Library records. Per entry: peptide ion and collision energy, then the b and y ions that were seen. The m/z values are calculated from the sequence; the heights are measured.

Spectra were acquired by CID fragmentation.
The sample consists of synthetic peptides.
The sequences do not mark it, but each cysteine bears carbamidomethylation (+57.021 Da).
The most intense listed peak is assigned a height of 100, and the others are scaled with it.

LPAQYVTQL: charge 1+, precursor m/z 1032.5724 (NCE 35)
361.21 3 y3
410.24 9 b4
460.28 20 y4
573.30 20 b5
623.34 5 y5
672.37 57 b6
751.40 7 y6
773.42 22 b7
822.44 3 y7
901.48 100 b8
919.49 13 y8

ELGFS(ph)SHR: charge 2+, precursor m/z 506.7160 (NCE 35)
175.12 23 y1
243.13 9 b2
283.61 2 y4^2
300.16 12 b3
312.18 21 y2
357.14 11 y5^2
385.65 100 y6^2
399.21 5 y3
419.66 17 b7^2
442.19 44 y7^2
447.22 10 b4
566.21 29 y4
701.25 4 b6
713.28 14 y5
770.30 39 y6
838.31 4 b7
883.38 9 y7

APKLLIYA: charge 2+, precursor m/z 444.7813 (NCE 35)
169.10 1 b2
253.12 67 y2
297.19 3 b3
318.73 1 b6^2
366.20 16 y3
400.26 94 b7^2
409.26 19 y7^2
410.28 3 b4
479.29 1 y4
523.36 14 b5
592.37 3 y5
636.44 100 b6
720.47 7 y6
799.51 17 b7
817.52 2 y7

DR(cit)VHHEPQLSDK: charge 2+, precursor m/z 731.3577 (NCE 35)
273.12 5 b2
349.17 7 y3
462.26 7 y4
500.73 6 b8^2
509.25 13 b4
545.77 30 y9^2
590.31 2 y5
595.30 100 y10^2
600.79 13 b10^2
646.31 10 b5
658.30 64 b11^2
673.84 20 y11^2
687.37 64 y6
775.35 16 b6
816.41 29 y7
953.47 43 y8
1000.46 5 b8
1090.53 36 y9
1113.54 8 b9
1189.60 10 y10
1315.60 6 b11

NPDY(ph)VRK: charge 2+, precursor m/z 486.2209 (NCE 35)
212.10 4 b2
303.21 1 y2
323.16 2 y4^2
327.13 3 b3
380.67 29 y5^2
402.28 9 y3
413.17 2 b6^2
429.20 100 y6^2
570.16 5 b4
645.31 19 y4
669.23 1 b5
760.34 12 y5
825.33 4 b6
857.39 1 y6

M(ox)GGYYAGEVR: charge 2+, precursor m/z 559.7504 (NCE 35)
175.12 4 y1
205.06 18 b2
262.09 22 b3
274.19 16 y2
347.68 3 y6^2
403.23 24 y3
425.15 33 b4
429.21 5 y7^2
457.72 6 y8^2
460.25 58 y4
486.23 7 y9^2
531.29 82 y5
588.21 33 b5
659.25 27 b6
694.35 100 y6
716.27 7 b7
845.31 10 b8
857.42 29 y7
914.44 22 y8
944.38 5 b9
971.46 7 y9

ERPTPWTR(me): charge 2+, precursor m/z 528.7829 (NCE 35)
189.13 12 y1
286.15 18 b2
287.16 2 y4^2
290.18 1 y2
337.68 2 y5^2
384.20 7 b6^2
386.21 2 y6^2
434.72 4 b7^2
464.26 100 y7^2
476.26 2 y3
484.25 4 b4
573.31 10 y4
674.36 1 y5
767.38 2 b6
771.41 52 y6
868.43 20 b7

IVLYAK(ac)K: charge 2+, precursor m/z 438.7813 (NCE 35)
213.16 44 b2
317.22 1 y2
326.24 10 b3
332.71 6 y5^2
388.26 8 y3
489.31 3 b4
551.32 26 y4
664.40 100 y5
730.45 2 b6
763.47 4 y6

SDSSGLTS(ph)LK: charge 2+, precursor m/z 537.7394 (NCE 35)
203.07 22 b2
260.20 100 y2
290.10 6 b3
349.68 8 y6^2
377.13 16 b4
427.20 33 y3
434.15 7 b5
436.71 11 y8^2
494.22 5 y9^2
528.24 81 y4
547.24 10 b6
641.33 10 y5
648.28 10 b7
698.35 52 y6
785.38 19 y7
815.28 31 b8
872.41 54 y8
928.37 6 b9
987.44 2 y9